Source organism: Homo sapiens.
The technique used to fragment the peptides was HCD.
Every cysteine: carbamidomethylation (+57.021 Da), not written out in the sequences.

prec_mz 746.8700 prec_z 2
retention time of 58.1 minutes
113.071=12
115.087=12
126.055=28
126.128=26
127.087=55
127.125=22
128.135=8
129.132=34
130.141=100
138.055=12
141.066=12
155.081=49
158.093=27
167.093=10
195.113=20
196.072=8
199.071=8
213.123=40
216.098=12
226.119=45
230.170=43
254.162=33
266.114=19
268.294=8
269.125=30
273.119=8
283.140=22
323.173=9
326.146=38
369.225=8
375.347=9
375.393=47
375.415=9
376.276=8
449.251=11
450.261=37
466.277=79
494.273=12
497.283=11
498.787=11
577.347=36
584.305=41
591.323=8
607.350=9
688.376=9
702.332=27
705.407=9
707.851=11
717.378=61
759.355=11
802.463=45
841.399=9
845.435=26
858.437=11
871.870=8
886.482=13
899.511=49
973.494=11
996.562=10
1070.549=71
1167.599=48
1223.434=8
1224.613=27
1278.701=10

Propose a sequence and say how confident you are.
[+43.0058]-PQGPPQQGGHPRPP, 0.99

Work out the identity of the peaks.
113.071 → a1
141.066 → b1
195.113 → y2-H2O
213.123 → y2
269.125 → b2
283.140 → QGP internal
323.173 → PPQ internal
326.146 → b3
369.225 → y3
449.251 → y4-NH3
466.277 → y4
584.305 → y11^2+
717.378 → y7
845.435 → y8
973.494 → y9
1070.549 → y10
1167.599 → y11
1224.613 → y12

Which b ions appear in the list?
b1, b2 and b3.

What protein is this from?
Salivary acidic proline-rich phosphoprotein 1/2 (PRH1, P02810), residues 108 to 121.

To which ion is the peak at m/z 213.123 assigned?
The signal at m/z 213.123 is annotated y2: the last 2 residues (PP), charge 1+.